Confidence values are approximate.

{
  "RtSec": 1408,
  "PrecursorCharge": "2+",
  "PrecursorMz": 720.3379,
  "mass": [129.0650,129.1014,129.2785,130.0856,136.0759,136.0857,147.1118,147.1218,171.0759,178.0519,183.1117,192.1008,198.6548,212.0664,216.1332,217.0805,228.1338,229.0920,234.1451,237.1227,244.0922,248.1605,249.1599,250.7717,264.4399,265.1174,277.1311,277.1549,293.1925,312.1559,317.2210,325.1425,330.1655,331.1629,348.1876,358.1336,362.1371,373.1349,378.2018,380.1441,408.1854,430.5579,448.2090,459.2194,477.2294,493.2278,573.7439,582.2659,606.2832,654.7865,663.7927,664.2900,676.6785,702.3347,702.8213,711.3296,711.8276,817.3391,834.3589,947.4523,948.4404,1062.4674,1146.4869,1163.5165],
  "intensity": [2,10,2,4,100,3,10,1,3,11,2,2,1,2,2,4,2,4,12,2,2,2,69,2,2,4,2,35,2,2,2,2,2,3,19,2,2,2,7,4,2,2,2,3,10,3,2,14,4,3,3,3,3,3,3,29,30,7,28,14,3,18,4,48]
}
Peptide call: LYTDLNNEENSK (confidence 0.99)
Theoretical neutral mass: 1438.6576 Da
Error: +2.5 ppm
Explained intensity: 87%
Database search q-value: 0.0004
From protein: B box-type domain-containing protein (DDB_G0283255, Q54RD1)
Species: Dictyostelium discoideum
Measured neutral mass: 1438.661 Da
Stretches of unproven order: N6-E8
Peaks accounted for: 129.1014 [y1-H2O]; 130.0856 [y1-NH3]; 136.0759 [Y immonium]; 147.1118 [y1]; 216.1332 [y2-H2O]; 217.0805 [internal TD]; 228.1338 [internal LN]; 229.0920 [internal NN]; 234.1451 [y2]; 237.1227 [internal YT-CO]; 244.0922 [internal NE]; 249.1599 [a2]; 265.1174 [internal YT]; 277.1549 [b2]; 312.1559 [internal TDL-H2O]; 330.1655 [internal TDL]; 331.1629 [y3-NH3]; 348.1876 [y3]; 358.1336 [internal NNE]; 362.1371 [internal YTD-H2O]; 373.1349 [internal NEE]; 378.2018 [b3]; 380.1441 [internal YTD]; 459.2194 [y4-H2O]; 477.2294 [y4]; 493.2278 [b4]; 573.7439 [y10-NH3(2+)]; 582.2659 [y10(2+)]; 654.7865 [y11-H2O(2+)]; 663.7927 [y11(2+)]; 664.2900 [y11(2+) iso1]; 711.3296 [parent-H2O(2+)]; 711.8276 [parent-NH3(2+)]; 817.3391 [y7-NH3]; 834.3589 [y7]; 1062.4674 [y9]; 1146.4869 [y10-NH3]; 1163.5165 [y10]

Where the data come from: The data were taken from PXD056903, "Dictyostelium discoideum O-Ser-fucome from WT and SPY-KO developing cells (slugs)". In terms of species, the sample is from Dictyostelium discoideum. The sample: strain: AX3; genotype: wild type; treatment: immunoprecipitation with anti-O-Ser-fucose antibody; extract: anti-FOS immunoprecipitate. Digested with trypsin. Fragmentation was carried out by HCD, with Q Exactive Plus as the instrument.